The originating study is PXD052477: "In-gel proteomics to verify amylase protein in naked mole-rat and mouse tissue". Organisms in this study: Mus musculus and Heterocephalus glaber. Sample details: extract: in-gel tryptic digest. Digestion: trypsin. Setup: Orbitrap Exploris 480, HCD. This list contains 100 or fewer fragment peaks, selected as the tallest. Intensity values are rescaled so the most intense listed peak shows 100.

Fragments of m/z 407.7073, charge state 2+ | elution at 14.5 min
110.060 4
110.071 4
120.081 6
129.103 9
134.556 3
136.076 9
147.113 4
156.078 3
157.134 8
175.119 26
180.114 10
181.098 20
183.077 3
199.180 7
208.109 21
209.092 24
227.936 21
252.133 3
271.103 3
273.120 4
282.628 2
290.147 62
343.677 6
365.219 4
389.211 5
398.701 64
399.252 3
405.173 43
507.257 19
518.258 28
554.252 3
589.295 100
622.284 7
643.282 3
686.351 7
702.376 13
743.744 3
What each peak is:
* 175.119 = y1
* 208.109 = b2-H2O
* 209.092 = b2-NH3
* 273.120 = y2-NH3
* 290.147 = y2
* 343.677 = y6^2
* 398.701 = prec-H2O^2
* 405.173 = y3
* 507.257 = b5-H2O
* 518.258 = y4
* 589.295 = y5
* 622.284 = b6-H2O
* 686.351 = y6
Top candidate: QPALDDR (confidence 99%)
Calculated monoisotopic mass: 813.3981 Da
Precursor error: +2.4 ppm
Matched intensity: 73%
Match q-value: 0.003
Neutral mass: 813.400 Da